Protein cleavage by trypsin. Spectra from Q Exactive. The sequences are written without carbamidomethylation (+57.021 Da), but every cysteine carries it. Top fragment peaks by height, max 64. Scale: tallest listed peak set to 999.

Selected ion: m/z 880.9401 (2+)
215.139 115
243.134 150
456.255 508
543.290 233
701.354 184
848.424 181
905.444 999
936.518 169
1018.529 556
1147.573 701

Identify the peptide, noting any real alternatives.
LEEELELGFSASPPSR (99%)

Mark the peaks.
a2 215.139, b2 243.134, y4 456.255, y5 543.290, y7 701.354, y8 848.424, y9 905.444, y10 1018.529

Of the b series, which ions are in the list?
b2.

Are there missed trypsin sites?
No missed cleavages.

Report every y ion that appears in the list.
y4, y5, y7, y8, y9 and y10.

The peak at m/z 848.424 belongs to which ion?
The peak at m/z 848.424 belongs to y8, i.e. the last 8 residues (FSASPPSR), charge 1+.